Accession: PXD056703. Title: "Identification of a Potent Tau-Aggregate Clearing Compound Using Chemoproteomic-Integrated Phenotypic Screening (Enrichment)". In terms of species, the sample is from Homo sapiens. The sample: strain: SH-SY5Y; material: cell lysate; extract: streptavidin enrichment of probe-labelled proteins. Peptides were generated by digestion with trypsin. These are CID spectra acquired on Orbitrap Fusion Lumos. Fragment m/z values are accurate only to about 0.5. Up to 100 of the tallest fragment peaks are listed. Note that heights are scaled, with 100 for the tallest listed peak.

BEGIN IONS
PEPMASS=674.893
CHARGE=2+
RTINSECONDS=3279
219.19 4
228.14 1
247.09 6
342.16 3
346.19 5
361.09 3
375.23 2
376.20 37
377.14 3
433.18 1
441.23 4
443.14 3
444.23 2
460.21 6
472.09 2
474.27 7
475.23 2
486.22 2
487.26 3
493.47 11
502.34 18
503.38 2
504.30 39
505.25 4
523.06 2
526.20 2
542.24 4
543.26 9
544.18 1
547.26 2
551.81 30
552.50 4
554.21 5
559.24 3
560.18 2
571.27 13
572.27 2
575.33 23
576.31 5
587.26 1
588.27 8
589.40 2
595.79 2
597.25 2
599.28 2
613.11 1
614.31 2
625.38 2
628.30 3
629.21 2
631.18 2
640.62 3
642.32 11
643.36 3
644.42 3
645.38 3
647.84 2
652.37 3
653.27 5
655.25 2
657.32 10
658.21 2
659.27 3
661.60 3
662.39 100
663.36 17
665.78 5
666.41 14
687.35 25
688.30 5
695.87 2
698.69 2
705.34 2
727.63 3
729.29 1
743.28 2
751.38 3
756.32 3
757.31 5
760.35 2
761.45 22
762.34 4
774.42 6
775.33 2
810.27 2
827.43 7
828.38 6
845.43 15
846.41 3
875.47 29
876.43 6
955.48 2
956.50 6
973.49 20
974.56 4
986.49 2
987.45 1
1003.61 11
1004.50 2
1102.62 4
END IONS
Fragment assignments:
| m/z | ion |
|---|---|
| 376.20 | y1 |
| 504.30 | y2 |
| 575.33 | y3 |
| 662.39 | y4 |
| 761.45 | y5 |
| 875.47 | y6 |
| 1003.61 | y7 |
| 502.34 | y7 2+ |
| 1102.62 | y8 |
| 551.81 | y8 2+ |
| 247.09 | b2 |
| 346.19 | b3 |
| 474.27 | b4 |
| 588.27 | b5 |
| 687.35 | b6 |
| 774.42 | b7 |
| 845.43 | b8 |
| 973.49 | b9 |
| 487.26 | y2-NH3 |
| 644.42 | y4-H2O |
| 645.38 | y4-NH3 |
| 493.47 | y7-H2O 2+ |
| 571.27 | b5-NH3 |
| 756.32 | b7-H2O |
| 757.31 | b7-NH3 |
| 827.43 | b8-H2O |
| 955.48 | b9-H2O |
| 956.50 | b9-NH3 |
| 219.19 | a2 |
| 377.14 | y1 13C |
| 475.23 | b4 13C |
| 505.25 | y2 13C |
| 572.27 | b5-NH3 13C |
| 576.31 | y3 13C |
| 589.40 | b5 13C |
| 663.36 | y4 13C |
| 688.30 | b6 13C |
| 762.34 | y5 13C |
| 775.33 | b7 13C |
| 846.41 | b8 13C |
| 876.43 | y6 13C |
| 974.56 | b9 13C |
| 1004.50 | y7 13C |
Potential peptides:
- FVVQNVSAQK[TMT6plex], 0.99
Mods: a TMT 6/10/11-plex tag on K10
Explained intensity: 75%
Protein: Heat shock protein 105 kDa (HSPH1, Q92598)
Protein positions: 462-471
Neutral mass: 1347.771 Da
Residues whose order the peaks leave open: F1-V2